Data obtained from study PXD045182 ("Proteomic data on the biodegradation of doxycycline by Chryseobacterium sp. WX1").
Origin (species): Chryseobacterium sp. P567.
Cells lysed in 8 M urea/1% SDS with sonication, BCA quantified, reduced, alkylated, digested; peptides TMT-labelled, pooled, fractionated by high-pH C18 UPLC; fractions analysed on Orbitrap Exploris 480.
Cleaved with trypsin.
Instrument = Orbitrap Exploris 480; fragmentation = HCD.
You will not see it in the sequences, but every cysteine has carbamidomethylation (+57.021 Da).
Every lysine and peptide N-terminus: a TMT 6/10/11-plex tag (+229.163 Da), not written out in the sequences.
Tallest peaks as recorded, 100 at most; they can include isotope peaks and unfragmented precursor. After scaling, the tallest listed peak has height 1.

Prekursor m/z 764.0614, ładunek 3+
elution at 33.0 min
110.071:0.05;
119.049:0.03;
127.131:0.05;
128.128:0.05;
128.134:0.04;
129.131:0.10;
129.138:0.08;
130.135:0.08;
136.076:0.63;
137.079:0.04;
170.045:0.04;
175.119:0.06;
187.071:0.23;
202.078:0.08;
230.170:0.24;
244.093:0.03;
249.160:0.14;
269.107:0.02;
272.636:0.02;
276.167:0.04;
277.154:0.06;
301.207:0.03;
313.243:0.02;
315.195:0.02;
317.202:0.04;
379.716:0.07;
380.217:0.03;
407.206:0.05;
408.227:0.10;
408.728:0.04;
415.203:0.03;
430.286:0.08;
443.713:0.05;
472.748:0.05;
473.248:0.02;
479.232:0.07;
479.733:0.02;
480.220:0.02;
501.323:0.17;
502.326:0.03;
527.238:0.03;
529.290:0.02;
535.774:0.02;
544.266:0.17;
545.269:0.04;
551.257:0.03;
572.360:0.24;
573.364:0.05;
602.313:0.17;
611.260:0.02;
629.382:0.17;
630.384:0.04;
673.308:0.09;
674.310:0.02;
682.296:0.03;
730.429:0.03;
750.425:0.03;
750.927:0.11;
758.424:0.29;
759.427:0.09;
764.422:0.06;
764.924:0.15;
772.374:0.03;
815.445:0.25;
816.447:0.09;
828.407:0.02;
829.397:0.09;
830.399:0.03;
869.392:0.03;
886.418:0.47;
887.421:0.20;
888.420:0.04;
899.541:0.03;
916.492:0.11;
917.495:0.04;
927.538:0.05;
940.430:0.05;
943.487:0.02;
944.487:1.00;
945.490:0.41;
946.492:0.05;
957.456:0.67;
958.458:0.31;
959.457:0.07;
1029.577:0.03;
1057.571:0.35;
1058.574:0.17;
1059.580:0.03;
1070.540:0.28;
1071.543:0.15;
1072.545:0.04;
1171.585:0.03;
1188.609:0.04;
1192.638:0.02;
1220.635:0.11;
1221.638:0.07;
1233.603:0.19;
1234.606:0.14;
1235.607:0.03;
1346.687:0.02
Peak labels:
* 175.119 = y1 +R
* 276.167 = y2 +T
* 407.206 = y3 +M
* 544.266 = y4 +H
* 272.636 = y4²⁺
* 673.308 = y5 +E
* 772.374 = y6 +V
* 829.397 = y7 +G
* 415.203 = y7²⁺
* 886.418 = y8 +G
* 443.713 = y8²⁺
* 957.456 = y9 +A
* 479.232 = y9²⁺
* 1070.540 = y10 +I
* 535.774 = y10²⁺
* 1233.603 = y11 +Y
* 1346.687 = y12 +I
* 317.202 = b1 +S
* 430.286 = b2 +I
* 501.323 = b3 +A
* 572.360 = b4 +A
* 629.382 = b5 +G
* 758.424 = b6 +E
* 815.445 = b7 +G
* 944.487 = b8 +E
* 1057.571 = b9 +I
* 1220.635 = b10 +Y
* 527.238 = y4-NH3
* 869.392 = y8-NH3
* 940.430 = y9-NH3
* 730.429 = a6
* 916.492 = a8
* 1029.577 = a9
* 1192.638 = a10
* 187.071 = internal GE
* 244.093 = internal GEG
* 249.160 = internal IY-CO
* 269.107 = internal HM
* 277.154 = internal IY
* 110.071 = H immonium
* 136.076 = Y immonium
* 230.170 = cleaved tag
* 127.131 = reporter ion
* 128.128 = reporter ion
* 128.134 = reporter ion
* 129.131 = reporter ion
* 129.138 = reporter ion
* 130.135 = reporter ion
* 137.079 = Y immonium isotope
* 479.733 = y9²⁺ isotope
* 502.326 = b3 isotope
* 545.269 = y4 isotope
* 573.364 = b4 isotope
* 630.384 = b5 isotope
* 674.310 = y5 isotope
* 759.427 = b6 isotope
* 816.447 = b7 isotope
* 830.399 = y7 isotope
* 887.421 = y8 isotope
* 888.420 = y8 2nd isotope
* 917.495 = a8 isotope
* 945.490 = b8 isotope
* 946.492 = b8 2nd isotope
* 958.458 = y9 isotope
* 959.457 = y9 2nd isotope
* 1058.574 = b9 isotope
* 1059.580 = b9 2nd isotope
* 1071.543 = y10 isotope
* 1072.545 = y10 2nd isotope
* 1221.638 = b10 isotope
* 1234.606 = y11 isotope
* 1235.607 = y11 2nd isotope
Match: SIAAGEGEIYIAGGVEHMTR (high, 99%)
Mods: only the fixed ones
Molecular formula: C96[13C]4H161N26[15N]O32S
Share of listed intensity explained: 87%
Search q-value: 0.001
Neutral mass: 2289.162 Da
Residues the ladder does not order: none